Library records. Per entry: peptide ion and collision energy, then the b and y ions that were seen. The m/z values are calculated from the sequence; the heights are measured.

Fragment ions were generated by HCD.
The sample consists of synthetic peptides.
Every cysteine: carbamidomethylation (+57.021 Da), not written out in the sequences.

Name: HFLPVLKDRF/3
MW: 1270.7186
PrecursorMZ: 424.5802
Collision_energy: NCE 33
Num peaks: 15
166.09 52 y1
248.14 4 b4++
285.13 45 b2
322.19 28 y2
339.70 6 y5++
354.22 3 b6++
398.22 100 b3
437.21 34 y3
437.76 23 y7++
495.27 8 b4
565.31 83 y4
594.34 24 b5
678.39 69 y5
777.46 13 y6
874.51 20 y7

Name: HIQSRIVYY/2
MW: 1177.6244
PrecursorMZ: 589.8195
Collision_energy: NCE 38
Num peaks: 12
182.08 31 y1
251.15 30 b2
311.67 28 b5++
345.14 9 y2
368.22 14 b6++
417.75 12 b7++
622.34 9 b5
735.43 6 b6
800.43 13 y6
834.49 6 b7
928.49 100 y7
1041.57 69 y8

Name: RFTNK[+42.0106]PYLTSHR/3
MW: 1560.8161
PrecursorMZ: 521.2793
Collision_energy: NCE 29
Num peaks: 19
175.12 14 y1
250.63 5 y4++
307.17 2 y5++
312.18 6 y2
345.19 97 b5++
393.72 13 b6++
399.21 21 y3
405.22 2 b3
437.23 36 y7++
475.25 8 b7++
500.26 94 y4
519.27 21 b4
522.29 2 y8++
613.34 81 y5
689.37 100 b5
776.40 35 y6
873.46 91 y7
949.49 26 b7
1062.57 2 b8

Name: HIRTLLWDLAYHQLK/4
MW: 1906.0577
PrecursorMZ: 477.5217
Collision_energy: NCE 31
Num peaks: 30
147.11 15 y1
251.15 3 b2
254.65 2 b4++
260.20 3 y2
263.16 10 y4++
307.52 1 b7+++
311.20 4 b5++
344.69 10 y5++
367.74 10 b6++
380.21 6 y6++
388.26 6 y3
436.75 5 y7++
460.78 5 b7++
518.29 100 b8++
525.31 19 y4
549.96 10 b13+++
574.83 25 b9++
587.31 3 y9++
587.66 2 b14+++
590.67 4 y14+++
610.35 15 b10++
621.38 3 b5
688.38 22 y5
691.88 4 b11++
734.47 6 b6
759.41 12 y6
760.41 7 b12++
872.50 2 y7
920.55 2 b7
1035.57 9 b8

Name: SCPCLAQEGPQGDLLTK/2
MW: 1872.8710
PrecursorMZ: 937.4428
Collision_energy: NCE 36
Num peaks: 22
147.11 25 y1
248.07 69 b2
248.16 71 y2
345.12 3 b3
361.24 33 y3
474.33 53 y4
505.15 14 b4
589.36 13 y5
618.24 9 b5
646.38 52 y6
689.27 5 b6
765.39 2 y14++
774.44 5 y7
813.91 9 y15++
871.49 49 y8
928.51 100 y9
1057.55 42 y10
1185.61 17 y11
1256.65 51 y12
1369.73 20 y13
1529.76 6 y14
1626.82 11 y15

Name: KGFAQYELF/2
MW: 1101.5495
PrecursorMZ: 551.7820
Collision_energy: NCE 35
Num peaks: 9
166.09 100 y1
266.65 2 b5++
279.17 24 y2
333.19 3 b3
348.18 1 b6++
532.29 14 b5
695.35 13 b6
824.39 30 b7
937.48 12 b8

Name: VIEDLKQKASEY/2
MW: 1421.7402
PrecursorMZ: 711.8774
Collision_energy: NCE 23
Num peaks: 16
213.16 57 b2
398.16 14 y3
457.23 29 b4
570.31 14 b5
597.29 14 y5
605.80 86 y10++
621.34 100 b11++
662.34 43 y11++
725.35 29 y6
853.44 43 y7
954.56 14 b8
966.53 29 y8
1025.60 29 b9
1081.55 29 y9
1112.63 14 b10
1210.59 57 y10

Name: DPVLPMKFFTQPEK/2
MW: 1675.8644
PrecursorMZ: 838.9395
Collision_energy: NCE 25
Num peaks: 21
147.11 3 y1
213.09 4 b2
312.16 49 b3
373.21 24 y3
425.24 29 b4
501.27 2 y4
522.29 1 b5
602.31 2 y5
626.82 18 y10++
653.33 1 b6
683.37 19 y11++
732.90 4 y12++
749.38 3 y6
781.43 100 b7
896.45 6 y7
928.50 1 b8
1024.55 2 y8
1155.59 2 y9
1252.64 62 y10
1304.67 6 b11
1365.72 6 y11

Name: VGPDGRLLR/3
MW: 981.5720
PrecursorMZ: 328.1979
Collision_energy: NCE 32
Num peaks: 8
157.10 6 b2
175.12 34 y1
288.20 7 y2
307.71 100 y5++
365.22 24 y6++
401.29 15 y3
413.75 22 y7++
442.26 66 y8++